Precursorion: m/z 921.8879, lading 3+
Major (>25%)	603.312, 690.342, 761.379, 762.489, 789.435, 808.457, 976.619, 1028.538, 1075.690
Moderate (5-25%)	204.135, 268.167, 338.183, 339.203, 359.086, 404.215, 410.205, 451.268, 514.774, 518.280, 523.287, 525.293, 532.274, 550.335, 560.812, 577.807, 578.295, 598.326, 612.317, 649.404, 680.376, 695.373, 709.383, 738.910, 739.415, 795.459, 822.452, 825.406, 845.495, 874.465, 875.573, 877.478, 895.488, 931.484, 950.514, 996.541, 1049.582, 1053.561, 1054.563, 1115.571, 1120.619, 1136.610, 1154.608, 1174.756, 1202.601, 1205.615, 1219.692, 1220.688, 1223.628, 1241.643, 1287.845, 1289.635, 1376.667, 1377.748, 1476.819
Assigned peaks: 338.183 -> y(2), 451.268 -> y(3), 550.335 -> y(4), 649.404 -> y(5), 762.489 -> y(6), 875.573 -> y(7), 976.619 -> y(8), 1075.690 -> y(9), 1174.756 -> y(10), 1287.845 -> y(11), 410.205 -> b(5), 523.287 -> b(6), 822.452 -> b(8), 950.514 -> b(9), 1049.582 -> b(10), 1120.619 -> b(11), 1219.692 -> b(12), 1377.748 -> b(14), 1476.819 -> b(15), 339.203 -> int PGAL, 1220.688 -> b(12) isotope
Best candidate: PSPGALWLQVAVTGVLVVTLLVVLYR [99%]
PTMs: none; Calculated monoisotopic mass: 2762.6462 Da; Backbone bonds with an ion: 18 of 25; Protein match: Mitochondrial antiviral-signaling protein (MAVS, Q7Z434); Location: 511-536; Protein's organism: Homo sapiens; Order taken from the database: P1-A5, W7-L8, T13-G14, Y25-R26

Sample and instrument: Source organism: Homo sapiens. The sample: strain: HEK293; material: immunoprecipitated MAVS protein gel band; genotype: MAVS overexpression (plasmid transfection); time: 24 h after transfection; extract: MAVS immunoprecipitation, in-gel trypsin digest. Digested with trypsin. Peptides were fragmented with HCD and the spectra were recorded on Orbitrap Exploris 480.